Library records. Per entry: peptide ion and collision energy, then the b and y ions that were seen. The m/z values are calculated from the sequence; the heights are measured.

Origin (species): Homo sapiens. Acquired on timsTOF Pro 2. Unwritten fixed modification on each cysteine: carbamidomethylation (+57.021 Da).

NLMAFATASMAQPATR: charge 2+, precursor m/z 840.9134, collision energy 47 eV
359.17   36 b3, 430.21   96 b4, 444.26   60 y4, 572.32   47 y5, 577.28   36 b5, 643.35   36 y6
648.32   9 b6, 749.37   27 b7, 774.39   27 y7, 820.40   8 b8, 861.42   100 y8, 907.43   29 b9
932.46   61 y9, 1033.51   50 y10, 1104.55   56 y11, 1251.61   36 y12, 1322.65   35 y13, 1453.69   18 y14

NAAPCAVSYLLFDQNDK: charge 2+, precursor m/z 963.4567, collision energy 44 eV
376.18   31 y3, 504.24   66 y4, 619.27   45 y5, 684.31   100 b7, 766.34   86 y6, 771.35   51 b8
879.42   48 y7, 992.50   89 y8, 1047.49   27 b10, 1242.60   52 y10, 1669.79   19 y14

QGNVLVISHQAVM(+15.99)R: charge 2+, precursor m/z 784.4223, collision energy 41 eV
399.20   95 b4, 512.28   72 b5, 724.44   72 b7, 757.38   70 y6, 844.41   100 y7, 957.49   56 y8
1056.56   14 y9